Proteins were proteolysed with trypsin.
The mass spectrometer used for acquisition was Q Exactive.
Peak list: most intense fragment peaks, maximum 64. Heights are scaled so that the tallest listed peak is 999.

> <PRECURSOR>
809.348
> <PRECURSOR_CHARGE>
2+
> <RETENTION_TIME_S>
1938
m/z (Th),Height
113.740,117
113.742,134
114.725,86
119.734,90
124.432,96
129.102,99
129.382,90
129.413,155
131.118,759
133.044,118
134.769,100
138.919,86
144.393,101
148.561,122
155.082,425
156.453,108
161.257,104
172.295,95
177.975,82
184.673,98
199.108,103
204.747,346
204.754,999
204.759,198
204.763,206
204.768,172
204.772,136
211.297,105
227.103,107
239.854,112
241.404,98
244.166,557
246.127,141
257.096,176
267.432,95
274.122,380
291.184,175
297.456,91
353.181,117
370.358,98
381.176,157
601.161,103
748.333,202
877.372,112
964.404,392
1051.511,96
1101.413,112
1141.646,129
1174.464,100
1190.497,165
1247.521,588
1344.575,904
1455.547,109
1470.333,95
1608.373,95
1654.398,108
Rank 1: IC[+57.0215]PGPESESQEC[+57.0215]PK
Confidence: 99%
Modifications: carbamidomethylation on C2 and carbamidomethylation on C12 | Chemical formula: C65H104N18O26S2 | Calculated monoisotopic mass: 1616.6811 Da | Share of listed intensity explained: 35% | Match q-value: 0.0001
Ion assignments:
1344.58,y12
1247.52,y11
244.17,y2
964.40,y8
274.12,b2
748.33,y6
1190.50,y10
381.18,internal PGPE
246.13,a2
133.04,Imm-C(cam)
877.37,y7
129.10,y1-H2O